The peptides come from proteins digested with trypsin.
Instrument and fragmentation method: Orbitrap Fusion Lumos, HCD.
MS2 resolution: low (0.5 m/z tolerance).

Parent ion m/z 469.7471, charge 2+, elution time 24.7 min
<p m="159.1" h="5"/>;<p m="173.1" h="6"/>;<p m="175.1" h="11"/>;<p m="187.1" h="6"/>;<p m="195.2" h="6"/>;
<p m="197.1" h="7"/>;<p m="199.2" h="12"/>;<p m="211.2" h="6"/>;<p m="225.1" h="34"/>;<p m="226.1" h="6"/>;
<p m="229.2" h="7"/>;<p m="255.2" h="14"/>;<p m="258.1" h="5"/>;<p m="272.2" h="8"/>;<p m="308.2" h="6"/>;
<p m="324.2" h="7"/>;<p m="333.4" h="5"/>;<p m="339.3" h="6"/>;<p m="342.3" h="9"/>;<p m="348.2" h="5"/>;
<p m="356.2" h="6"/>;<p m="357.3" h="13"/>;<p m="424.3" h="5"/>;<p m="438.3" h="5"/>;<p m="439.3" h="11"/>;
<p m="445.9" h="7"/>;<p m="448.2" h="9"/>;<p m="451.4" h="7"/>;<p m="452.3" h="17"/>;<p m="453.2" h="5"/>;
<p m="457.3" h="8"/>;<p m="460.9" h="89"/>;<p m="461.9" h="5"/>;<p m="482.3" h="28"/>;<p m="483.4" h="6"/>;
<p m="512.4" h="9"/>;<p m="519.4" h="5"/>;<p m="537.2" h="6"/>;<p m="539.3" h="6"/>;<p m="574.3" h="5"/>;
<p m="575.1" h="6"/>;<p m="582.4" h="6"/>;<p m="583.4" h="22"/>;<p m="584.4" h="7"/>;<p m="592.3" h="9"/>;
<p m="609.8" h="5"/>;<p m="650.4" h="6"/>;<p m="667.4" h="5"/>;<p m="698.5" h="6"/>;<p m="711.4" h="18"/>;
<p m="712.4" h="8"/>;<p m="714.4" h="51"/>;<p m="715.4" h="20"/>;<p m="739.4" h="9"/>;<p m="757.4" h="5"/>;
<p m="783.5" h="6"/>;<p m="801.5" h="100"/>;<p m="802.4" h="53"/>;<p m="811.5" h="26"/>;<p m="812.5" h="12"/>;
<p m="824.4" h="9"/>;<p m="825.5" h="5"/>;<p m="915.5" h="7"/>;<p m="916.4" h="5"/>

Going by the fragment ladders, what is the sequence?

In neutral form, the 2+ precursor at m/z 469.7471 has a mass of 937.480 Da.

y ladder as read from the C-terminus, with water plus a proton (19.018) as the base:
y1 175.1: +156.1 = R
y2 272.2: +97.1 = P
y4 482.3: +210.1 = a gap that could be L/I + P
y5 583.4: +101.1 = T
y6 714.4: +131.0 = M
y7 801.5: +87.1 = S
How far from the last y ion to MH+? 137.0 = H

Series: b; read from: N-terminus; start: a proton (1.007):
b2 225.1: +224.1 = a gap that could be H + S
b3 356.2: +131.1 = M
b4 457.3: +101.1 = T
b6 667.4: +210.1 = a gap that could be L/I + P
Step from the last b ion to MH+ less water: 253.1 = a gap that could be P + R

Putting the steps together: HSMT<210.1>PR. This is not a full sequence.

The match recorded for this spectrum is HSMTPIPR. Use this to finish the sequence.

The gap of 210.1 is PI, calculated 210.137.
Peptide mass: 937.480 Da (calculated).

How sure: confident
Fragment ions: y1 (175.1); a2 (197.1); b2 (225.1); y2-NH3 (255.2); y2 (272.2); b3 (356.2); b4-H2O (439.3); b4 (457.3); parent-H2O(2+) (460.9); y4 (482.3); y4 iso1 (483.4); y5 (583.4); y5 iso1 (584.4); b6 (667.4); y6 (714.4); y6 iso1 (715.4); y7-H2O (783.5); y7 (801.5); y7 iso1 (802.4)